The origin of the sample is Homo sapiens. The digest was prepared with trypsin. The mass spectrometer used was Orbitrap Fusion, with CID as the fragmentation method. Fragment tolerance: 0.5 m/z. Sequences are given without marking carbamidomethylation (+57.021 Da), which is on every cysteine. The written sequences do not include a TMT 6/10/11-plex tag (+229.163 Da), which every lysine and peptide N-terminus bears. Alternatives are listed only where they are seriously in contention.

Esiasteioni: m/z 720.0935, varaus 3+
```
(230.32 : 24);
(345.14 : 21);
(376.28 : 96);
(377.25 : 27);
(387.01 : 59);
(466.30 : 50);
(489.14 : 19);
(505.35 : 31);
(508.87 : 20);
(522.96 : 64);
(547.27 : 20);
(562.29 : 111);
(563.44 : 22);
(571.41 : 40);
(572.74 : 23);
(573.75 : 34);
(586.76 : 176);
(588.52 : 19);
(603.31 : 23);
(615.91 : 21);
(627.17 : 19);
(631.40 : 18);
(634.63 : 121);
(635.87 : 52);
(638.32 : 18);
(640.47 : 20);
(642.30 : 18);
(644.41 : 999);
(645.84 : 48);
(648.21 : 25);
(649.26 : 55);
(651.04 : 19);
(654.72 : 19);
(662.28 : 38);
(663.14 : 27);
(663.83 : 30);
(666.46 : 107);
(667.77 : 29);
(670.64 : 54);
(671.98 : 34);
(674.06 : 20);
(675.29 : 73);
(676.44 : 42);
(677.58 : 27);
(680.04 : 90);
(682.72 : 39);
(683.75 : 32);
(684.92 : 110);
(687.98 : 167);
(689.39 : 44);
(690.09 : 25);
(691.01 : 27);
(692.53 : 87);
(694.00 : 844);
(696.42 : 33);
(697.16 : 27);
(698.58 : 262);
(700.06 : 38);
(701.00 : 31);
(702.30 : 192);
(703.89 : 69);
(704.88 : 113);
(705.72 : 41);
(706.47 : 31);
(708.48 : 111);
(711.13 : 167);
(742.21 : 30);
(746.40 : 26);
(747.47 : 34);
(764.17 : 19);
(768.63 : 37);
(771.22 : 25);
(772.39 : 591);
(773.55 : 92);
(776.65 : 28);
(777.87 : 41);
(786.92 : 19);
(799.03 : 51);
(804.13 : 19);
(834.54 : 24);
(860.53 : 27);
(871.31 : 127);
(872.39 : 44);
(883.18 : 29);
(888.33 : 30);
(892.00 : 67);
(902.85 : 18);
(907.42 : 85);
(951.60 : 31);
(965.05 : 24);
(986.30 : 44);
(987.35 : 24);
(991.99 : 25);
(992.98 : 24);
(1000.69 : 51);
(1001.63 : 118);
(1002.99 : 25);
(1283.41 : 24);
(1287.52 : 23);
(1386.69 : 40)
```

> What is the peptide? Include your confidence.
DKTQLQDVPLGEK
Match confidence: 99%

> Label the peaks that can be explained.
644.41 = b7^2, 694.00 = b8^2, 772.39 = y5, 702.30 = b2, 586.76 = b6^2, 871.31 = y6, 562.29 = y3, 684.92 = b8-H2O^2, 376.28 = y1, 773.55 = y5 13C, 907.42 = y12^2, 675.29 = y4, 892.00 = b12^2, 799.03 = b10^2, 872.39 = y6 13C, 676.44 = y4 13C, 1386.69 = b8, 505.35 = y2, 377.25 = y1 13C, 1287.52 = b7, 563.44 = y3 13C, 345.14 = b1

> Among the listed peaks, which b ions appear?
b1, b2, b6, b7, b8, b10 and b12.

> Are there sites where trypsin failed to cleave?
1 in total, after K2.

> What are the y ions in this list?
y1, y2, y3, y4, y5, y6 and y12.